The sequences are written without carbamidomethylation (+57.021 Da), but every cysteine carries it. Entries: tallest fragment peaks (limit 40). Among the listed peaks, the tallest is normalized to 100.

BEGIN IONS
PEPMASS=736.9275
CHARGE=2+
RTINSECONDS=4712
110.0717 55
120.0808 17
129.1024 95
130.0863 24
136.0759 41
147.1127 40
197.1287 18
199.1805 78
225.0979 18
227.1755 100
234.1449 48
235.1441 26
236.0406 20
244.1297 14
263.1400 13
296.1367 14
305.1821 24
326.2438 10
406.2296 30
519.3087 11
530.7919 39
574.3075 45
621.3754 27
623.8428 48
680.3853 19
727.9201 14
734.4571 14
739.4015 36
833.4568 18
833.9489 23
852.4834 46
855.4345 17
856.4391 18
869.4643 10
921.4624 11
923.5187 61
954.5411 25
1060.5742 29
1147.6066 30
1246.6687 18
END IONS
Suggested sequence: ILVSHALGYITASK
P(correct): 99%
Matched intensity: 84%; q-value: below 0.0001; Taxon: Nematostella vectensis; Observed mass: 1471.840 Da
Peaks accounted for: 110.0717: imm H; 129.1024: y1-H2O; 130.0863: y1-NH3; 136.0759: imm Y; 147.1127: y1; 199.1805: a2; 225.0979: int(SH); 227.1755: b2; 234.1449: y2; 296.1367: int(SHA); 305.1821: y3; 326.2438: b3; 406.2296: y4; 519.3087: y5; 530.7919: y10 2+; 574.3075: y11 2+; 621.3754: b6; 623.8428: y12 2+; 680.3853: y13 2+; 727.9201: prec-H2O 2+; 734.4571: b7; 739.4015: y7; 852.4834: y8; 923.5187: y9; 954.5411: b9; 1060.5742: y10; 1147.6066: y11; 1246.6687: y12

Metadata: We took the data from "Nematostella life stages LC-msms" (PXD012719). Source species: Nematostella vectensis. Protein cleavage by trypsin. Spectra were recorded on Q Exactive using HCD fragmentation.